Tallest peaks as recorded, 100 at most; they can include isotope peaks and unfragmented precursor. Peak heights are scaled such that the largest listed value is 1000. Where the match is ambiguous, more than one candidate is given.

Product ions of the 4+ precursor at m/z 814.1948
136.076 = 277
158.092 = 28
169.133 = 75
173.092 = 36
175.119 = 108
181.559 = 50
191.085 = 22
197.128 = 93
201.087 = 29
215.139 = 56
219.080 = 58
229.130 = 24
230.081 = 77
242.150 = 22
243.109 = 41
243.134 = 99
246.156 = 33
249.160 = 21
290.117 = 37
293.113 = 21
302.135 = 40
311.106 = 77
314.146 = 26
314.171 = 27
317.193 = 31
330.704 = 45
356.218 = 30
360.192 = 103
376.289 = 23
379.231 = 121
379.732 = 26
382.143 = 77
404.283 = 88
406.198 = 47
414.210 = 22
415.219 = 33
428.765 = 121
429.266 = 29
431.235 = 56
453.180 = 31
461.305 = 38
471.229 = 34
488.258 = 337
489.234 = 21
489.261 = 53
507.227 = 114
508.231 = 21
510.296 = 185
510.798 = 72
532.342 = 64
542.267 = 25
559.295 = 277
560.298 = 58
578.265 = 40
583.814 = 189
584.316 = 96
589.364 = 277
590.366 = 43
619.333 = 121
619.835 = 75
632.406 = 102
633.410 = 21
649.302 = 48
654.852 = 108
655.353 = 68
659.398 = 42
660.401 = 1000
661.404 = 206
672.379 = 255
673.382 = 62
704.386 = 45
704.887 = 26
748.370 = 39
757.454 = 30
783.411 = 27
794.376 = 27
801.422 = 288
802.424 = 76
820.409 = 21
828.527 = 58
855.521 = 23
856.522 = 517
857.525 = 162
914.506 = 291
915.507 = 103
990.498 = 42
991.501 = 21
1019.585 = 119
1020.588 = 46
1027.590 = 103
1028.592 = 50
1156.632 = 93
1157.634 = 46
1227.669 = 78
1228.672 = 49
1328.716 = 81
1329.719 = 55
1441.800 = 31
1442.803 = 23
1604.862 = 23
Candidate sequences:
* [TMTpro]-VGAGAPVYM[Oxidation]AAVLEYLTAEILELAGNAAR, probability 99%
Formula: C140[13C]7H238N34[15N]2O44S
Monoisotopic mass: 3252.7389 Da
Precursor mass error: +3.4 ppm
Share of listed intensity explained: 81%
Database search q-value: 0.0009
Precursor neutral mass: 3252.750 Da
Fragment ions: 136.076 -> imm. Y, 158.092 -> y1-NH3, 169.133 -> internal PV-CO, 173.092 -> internal TA, 175.119 -> y1, 191.085 -> internal M[Oxidation]A-CO, 197.128 -> internal PV, 201.087 -> internal AE, 215.139 -> internal LT, 219.080 -> internal M[Oxidation]A, 229.130 -> y2-NH3, 242.150 -> internal AAV, 243.109 -> internal AGN, 243.134 -> internal LE, 246.156 -> y2, 290.117 -> internal M[Oxidation]AA, 293.113 -> internal EY, 302.135 -> internal TAE, 311.106 -> internal YM[Oxidation], 314.146 -> internal AGNA, 314.171 -> internal AEI, 317.193 -> y3, 356.218 -> internal EIL, 360.192 -> internal PVY, 376.289 -> a1, 382.143 -> internal YM[Oxidation]A, 404.283 -> b1, 406.198 -> internal LEY, 414.210 -> y4-NH3, 415.219 -> internal LTAE, 431.235 -> y4, 453.180 -> internal YM[Oxidation]AA, 461.305 -> b2, 471.229 -> y5-NH3, 488.258 -> y5, 489.261 -> y5 13C, 507.227 -> internal PVYM[Oxidation], 508.231 -> internal PVYM[Oxidation] 13C, 532.342 -> b3, 542.267 -> y6-NH3, 559.295 -> y6, 560.298 -> y6 13C, 578.265 -> internal PVYM[Oxidation]A, 589.364 -> b4, 590.366 -> b4 13C, 632.406 -> a5, 633.410 -> a5 13C, 649.302 -> internal PVYM[Oxidation]AA, 660.401 -> b5, 661.404 -> b5 13C, 672.379 -> y7, 673.382 -> y7 13C, 757.454 -> b6, 783.411 -> y8-H2O, 801.422 -> y8, 802.424 -> y8 13C, 828.527 -> a7, 856.522 -> b7, 857.525 -> b7 13C, 914.506 -> y9, 915.507 -> y9 13C, 1019.585 -> b8, 1020.588 -> b8 13C, 1027.590 -> y10, 1028.592 -> y10 13C, 1156.632 -> y11, 1157.634 -> y11 13C, 1227.669 -> y12, 1228.672 -> y12 13C, 1328.716 -> y13, 1329.719 -> y13 13C, 1441.800 -> y14, 1442.803 -> y14 13C, 1604.862 -> y15

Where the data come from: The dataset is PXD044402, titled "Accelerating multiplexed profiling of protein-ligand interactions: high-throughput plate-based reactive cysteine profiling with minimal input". Organism(s): Homo sapiens. Sample conditions: strain: HEK293T; material: cell lysate; extract: DBIA-labelled cysteine peptides, streptavidin enrichment. The enzyme used for digestion was trypsin. How were the spectra acquired? On Orbitrap Eclipse, using HCD.